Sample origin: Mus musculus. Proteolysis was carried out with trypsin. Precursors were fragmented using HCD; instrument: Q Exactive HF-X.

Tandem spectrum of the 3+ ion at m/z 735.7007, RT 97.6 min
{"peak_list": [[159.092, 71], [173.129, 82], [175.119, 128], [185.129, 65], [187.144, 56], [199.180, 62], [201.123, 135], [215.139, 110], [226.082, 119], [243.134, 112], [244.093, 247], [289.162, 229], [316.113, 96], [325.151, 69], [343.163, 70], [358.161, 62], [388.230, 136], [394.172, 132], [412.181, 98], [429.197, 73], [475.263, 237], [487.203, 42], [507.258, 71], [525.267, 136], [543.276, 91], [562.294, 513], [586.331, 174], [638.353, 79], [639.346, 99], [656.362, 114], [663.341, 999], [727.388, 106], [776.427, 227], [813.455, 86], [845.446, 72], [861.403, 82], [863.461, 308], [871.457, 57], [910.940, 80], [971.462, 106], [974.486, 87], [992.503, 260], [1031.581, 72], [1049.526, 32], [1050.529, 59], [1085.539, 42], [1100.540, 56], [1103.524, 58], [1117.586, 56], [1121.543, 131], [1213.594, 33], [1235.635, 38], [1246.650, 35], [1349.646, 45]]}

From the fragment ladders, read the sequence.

The precursor's neutral mass is 2204.080 Da, given m/z 735.7007 and charge 3+.

For the y series, read from the C-terminus and start from water plus a proton (19.018):
y1 175.119: +156.101 = R
y? 289.162: +114.043 = a mass that would fit N, or G + G
y? 388.230: +99.068 = V
y? 475.263: +87.033 = S
y? 562.294: +87.031 = S
y? 663.341: +101.047 = T
y? 776.427: +113.086 = L/I
y? 863.461: +87.034 = S
y? 992.503: +129.042 = E
y? 1121.543: +129.040 = E
y? 1349.646: +228.103 = a gap that fits D + L/I, or E + V, or M + P, or N + N (order open)
Difference between MH+ and the last y ion: 855.44 = a gap, not read here

b ladder, starting at 1.007 for a proton, read from the N-terminus:
b2 244.093: +243.086 = a gap that fits D + Q, or E + N, or G + W (order open)
b3 343.163: +99.070 = V
b5 543.276: +200.113 = a gap that fits L/I + S, or T + V (order open)
b6 656.362: +113.086 = L/I
b? 971.462: +315.100 = a gap, not read here
b? 1213.594: +242.132 = a gap that fits E + L/I, or K + N (order open)

Across the two ladders, b 656.362 to the complement of y 1349.646: 200.09 = a gap that fits A + E (order open)
Across the two ladders, b 971.462 to the complement of y 1349.646: 115.01 = D
Across the two ladders, b 971.462 to the complement of y 1121.543: 113.09 = L/I

The steps fix {243.086}V{200.113}L{200.09}DLEESLTSSV{114.043}R, where a mass stands for residues that they leave open. I and L are not distinguished.

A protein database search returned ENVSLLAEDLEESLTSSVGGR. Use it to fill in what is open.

- EN: calculated 243.086, observed 243.086
- SL: calculated 200.116, observed 200.113
- AE: calculated 200.080, observed 200.09
- GG: calculated 114.043, observed 114.043
The peptide's calculated mass is 2204.081 Da.

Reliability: 99%
Peaks accounted for:
mz,ion
173.129,SL-CO internal
175.119,y1
185.129,LA internal
187.144,LT-CO internal
201.123,SL internal
215.139,LT internal
226.082,b2-H2O
243.134,LE internal
244.093,b2
289.162,y3
316.113,AED internal
325.151,b3-H2O
343.163,b3
358.161,EDL internal
388.230,y4
412.181,b4-H2O
429.197,LAED internal
475.263,y5
487.203,EDLE internal
525.267,b5-H2O
543.276,b5
562.294,y6
638.353,b6-H2O
656.362,b6
663.341,y7
776.427,y8
845.446,y9-H2O
863.461,y9
971.462,b9
974.486,y10-H2O
992.503,y10
1103.524,y11-H2O
1121.543,y11
1213.594,b11
1349.646,y13